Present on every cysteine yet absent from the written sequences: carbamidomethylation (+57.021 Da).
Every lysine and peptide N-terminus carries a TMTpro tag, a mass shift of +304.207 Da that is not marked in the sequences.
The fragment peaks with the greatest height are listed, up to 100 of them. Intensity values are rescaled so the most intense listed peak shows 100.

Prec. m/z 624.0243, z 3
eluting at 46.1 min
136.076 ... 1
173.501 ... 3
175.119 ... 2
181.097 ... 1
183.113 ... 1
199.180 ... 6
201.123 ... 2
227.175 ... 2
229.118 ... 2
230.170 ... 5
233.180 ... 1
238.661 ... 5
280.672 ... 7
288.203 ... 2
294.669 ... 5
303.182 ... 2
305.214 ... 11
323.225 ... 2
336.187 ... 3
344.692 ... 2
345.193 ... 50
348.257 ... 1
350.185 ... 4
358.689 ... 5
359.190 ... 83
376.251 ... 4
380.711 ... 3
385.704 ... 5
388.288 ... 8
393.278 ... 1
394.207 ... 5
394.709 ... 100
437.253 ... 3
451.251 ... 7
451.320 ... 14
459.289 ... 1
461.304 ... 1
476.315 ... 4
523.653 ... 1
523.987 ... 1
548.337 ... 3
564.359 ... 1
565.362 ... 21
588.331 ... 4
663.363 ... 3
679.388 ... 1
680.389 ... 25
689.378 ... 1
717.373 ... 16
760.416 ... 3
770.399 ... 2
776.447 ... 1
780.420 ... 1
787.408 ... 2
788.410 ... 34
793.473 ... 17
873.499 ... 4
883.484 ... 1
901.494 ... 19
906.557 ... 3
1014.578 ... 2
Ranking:
#1 GEPEALYAAVNK, 98%
Modifications: only the fixed ones
Calculated mass: 1869.0493 Da
Bonds covered: 6 of 11
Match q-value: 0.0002
Protein match: Intersectin 2 (Itsn2, A0A8I6A8K6)
Position in protein: 981-992
Protein's organism: Rattus norvegicus
Observed mass: 1869.051 Da
Annotation: 451.32 is y1 +K, 565.36 is y2 +N, 588.33 is b3 +GEP, 717.37 is b4 +E, 788.41 is b5 +A, 901.49 is b6 +L, 548.34 is y2-17, 770.40 is b5-18, 883.48 is b6-18, 689.38 is a4, 760.42 is a5, 873.50 is a6, 136.08 is imm(Y), 305.21 is cleaved tag

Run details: Taxonomy: Rattus norvegicus. The proteins had been digested by trypsin. The peptide ions were fragmented by HCD; the mass spectrometer was Orbitrap Fusion.